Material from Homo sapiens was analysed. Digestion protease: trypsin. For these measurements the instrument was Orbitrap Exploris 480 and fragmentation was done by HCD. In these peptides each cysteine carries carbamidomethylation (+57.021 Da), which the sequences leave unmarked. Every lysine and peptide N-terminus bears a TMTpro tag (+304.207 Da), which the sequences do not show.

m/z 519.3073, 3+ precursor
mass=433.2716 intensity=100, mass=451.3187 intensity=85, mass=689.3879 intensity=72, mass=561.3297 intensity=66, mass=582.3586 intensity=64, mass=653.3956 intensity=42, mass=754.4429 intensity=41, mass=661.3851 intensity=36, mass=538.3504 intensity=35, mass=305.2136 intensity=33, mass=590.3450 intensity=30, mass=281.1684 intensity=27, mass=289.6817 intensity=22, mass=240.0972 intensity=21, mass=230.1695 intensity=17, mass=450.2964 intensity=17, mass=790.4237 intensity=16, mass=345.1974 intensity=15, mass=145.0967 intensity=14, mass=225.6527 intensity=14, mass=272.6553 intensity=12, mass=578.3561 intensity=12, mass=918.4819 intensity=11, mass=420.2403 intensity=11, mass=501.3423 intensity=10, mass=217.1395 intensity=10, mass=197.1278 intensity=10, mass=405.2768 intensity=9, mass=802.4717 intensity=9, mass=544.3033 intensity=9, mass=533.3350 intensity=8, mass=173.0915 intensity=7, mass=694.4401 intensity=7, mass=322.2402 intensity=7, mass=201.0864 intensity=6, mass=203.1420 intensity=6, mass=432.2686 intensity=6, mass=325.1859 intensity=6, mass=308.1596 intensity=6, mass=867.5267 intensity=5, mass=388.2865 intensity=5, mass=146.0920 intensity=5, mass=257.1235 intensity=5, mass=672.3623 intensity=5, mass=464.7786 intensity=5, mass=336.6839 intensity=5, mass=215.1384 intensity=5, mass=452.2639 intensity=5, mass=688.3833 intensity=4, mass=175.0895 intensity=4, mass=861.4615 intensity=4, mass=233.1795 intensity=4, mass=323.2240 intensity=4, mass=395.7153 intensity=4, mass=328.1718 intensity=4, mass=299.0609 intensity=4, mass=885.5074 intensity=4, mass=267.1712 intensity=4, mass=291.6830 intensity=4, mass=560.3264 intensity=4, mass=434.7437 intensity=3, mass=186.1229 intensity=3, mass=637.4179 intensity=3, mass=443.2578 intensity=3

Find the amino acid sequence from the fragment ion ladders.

With m/z 519.3073 and charge 3+, the precursor has a neutral mass of 1554.900 Da.

The y ions, taken from the C-terminus, build up from water plus a proton (19.018):
y1 451.3187: +432.3009 = K(+304.21)
y2 582.3586: +131.0399 = M
y3 653.3956: +71.0370 = A
y4 754.4429: +101.0473 = T
y5 867.5267: +113.0838 = L/I
Subtract the last y ion from the whole peptide (MH+): 688.38 = a gap, not read here

b fragments, read from the N-terminus, starting with one proton (1.007):
b1 433.2716: +432.2643 = Q with the terminal +304.21
b2 561.3297: +128.0581 = Q
b3 689.3879: +128.0582 = Q
b4 802.4717: +113.0838 = L/I

matched_peptide = QQQLTAMK; calculated_mass = 1554.905 Da. The masses do not tell L from I, so that choice is not read from the ladders.

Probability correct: 99%
Fragment ions: y1 +K = 451.3187 | y2 +M = 582.3586 | y2^2 = 291.6830 | y3 +A = 653.3956 | y4 +T = 754.4429 | y5 +L = 867.5267 | b1 +Q = 433.2716 | b2 +Q = 561.3297 | b3 +Q = 689.3879 | b4 +L = 802.4717 | b2-17 = 544.3033 | b3-17 = 672.3623 | b5-18 = 885.5074 | a1 = 405.2768 | a2 = 533.3350 | int(TA-28) = 145.0967 | int(TA) = 173.0915 | int(LT-18) = 197.1278 | int(LT) = 215.1384 | int(QQ) = 257.1235 | whole tag = 305.2136